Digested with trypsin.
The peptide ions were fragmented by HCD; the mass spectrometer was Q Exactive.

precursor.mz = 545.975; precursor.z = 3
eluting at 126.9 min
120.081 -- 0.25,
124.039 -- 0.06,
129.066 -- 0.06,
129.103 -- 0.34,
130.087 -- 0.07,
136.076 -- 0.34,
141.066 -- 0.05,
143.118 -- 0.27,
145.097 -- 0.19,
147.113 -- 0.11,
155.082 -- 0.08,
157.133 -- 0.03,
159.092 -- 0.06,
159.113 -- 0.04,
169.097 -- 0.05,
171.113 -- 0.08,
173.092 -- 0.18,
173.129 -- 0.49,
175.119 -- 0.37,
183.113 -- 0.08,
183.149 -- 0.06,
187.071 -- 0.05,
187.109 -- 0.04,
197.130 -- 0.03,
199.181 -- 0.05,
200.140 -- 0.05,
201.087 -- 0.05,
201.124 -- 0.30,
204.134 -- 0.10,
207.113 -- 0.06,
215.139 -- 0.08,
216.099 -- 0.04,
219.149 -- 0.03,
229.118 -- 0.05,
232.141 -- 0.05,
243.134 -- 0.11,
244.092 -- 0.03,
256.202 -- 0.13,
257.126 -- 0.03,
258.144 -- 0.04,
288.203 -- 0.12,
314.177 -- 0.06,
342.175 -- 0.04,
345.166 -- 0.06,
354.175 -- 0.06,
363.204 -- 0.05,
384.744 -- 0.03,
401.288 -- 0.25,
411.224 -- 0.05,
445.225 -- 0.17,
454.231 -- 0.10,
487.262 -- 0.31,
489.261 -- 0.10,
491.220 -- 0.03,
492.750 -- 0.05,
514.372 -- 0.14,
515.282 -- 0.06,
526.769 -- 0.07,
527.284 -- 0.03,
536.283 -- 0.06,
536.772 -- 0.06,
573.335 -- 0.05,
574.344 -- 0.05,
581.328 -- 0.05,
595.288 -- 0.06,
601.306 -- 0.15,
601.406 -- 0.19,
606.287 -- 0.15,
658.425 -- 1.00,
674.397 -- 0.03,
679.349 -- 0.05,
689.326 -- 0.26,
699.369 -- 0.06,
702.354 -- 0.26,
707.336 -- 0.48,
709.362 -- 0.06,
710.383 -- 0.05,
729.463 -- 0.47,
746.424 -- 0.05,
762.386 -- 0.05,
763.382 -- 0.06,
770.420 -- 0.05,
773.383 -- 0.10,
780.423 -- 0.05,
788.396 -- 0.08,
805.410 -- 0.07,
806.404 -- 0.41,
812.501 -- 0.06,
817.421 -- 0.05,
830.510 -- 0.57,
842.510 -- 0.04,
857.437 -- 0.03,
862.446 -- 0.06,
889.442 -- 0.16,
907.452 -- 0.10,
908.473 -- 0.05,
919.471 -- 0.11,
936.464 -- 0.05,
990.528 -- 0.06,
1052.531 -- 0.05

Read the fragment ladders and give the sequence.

In neutral form, the 3+ precursor at m/z 545.975 has a mass of 1634.903 Da.

y-ion series, C-terminus onward, starting at 19.018 (water plus a proton):
y1 175.119: +156.101 = R
y2 288.203: +113.084 = L/I
y3 401.288: +113.085 = L/I
y4 514.372: +113.084 = L/I
y5 601.406: +87.034 = S
y6 658.425: +57.019 = G
y7 729.463: +71.038 = A
y8 830.510: +101.047 = T
Whole peptide (MH+) minus the last y ion: 805.40 = residues not identified by this step

With a proton (1.007) as the starting point, the b ladder from the N-terminus reads:
b2 200.140: +199.133 = a gap that may be A + K (this step gives no order)
b3 363.204: +163.064 = Y
b? 606.287: +243.083 = a gap that may be D + Q, or E + N, or G + W (this step gives no order)
b? 707.336: +101.049 = T
b? 806.404: +99.068 = V
b? 907.452: +101.048 = T

These singly charged ions give only part of the sequence: (199.133 Da)Y(243.083 Da)TVTAGSLLLR. Mass does not tell L from I, so L stands for either.

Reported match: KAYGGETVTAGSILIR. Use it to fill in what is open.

199.133 Da is KA, whose residues add up to 199.132.
243.083 Da is GGE, whose residues add up to 243.086.
Calculated mass 1634.899 Da; observed 1634.903 Da.

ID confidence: 99%
Fragment ions:
ion	m/z
AG internal	129.066
immonium Y	136.076
TA-CO internal	145.097
TA-H2O internal	155.082
TA internal	173.092
TV-CO internal	173.129
y1	175.119
b2-NH3	183.113
GE internal	187.071
b2	200.140
TV internal	201.124
AGS internal	216.099
GGE internal	244.092
GSI internal	258.144
y2	288.203
b7-H2O++	345.166
b7++	354.175
b3	363.204
y3	401.288
b9-H2O++	445.225
b9++	454.231
y4	514.372
y5	601.406
b6	606.287
y6	658.425
b7-H2O	689.326
b7	707.336
y14-NH3++	710.383
y7	729.463
b8-H2O	788.396
b8	806.404
y8-H2O	812.501
y8	830.510
b9-H2O	889.442
b9	907.452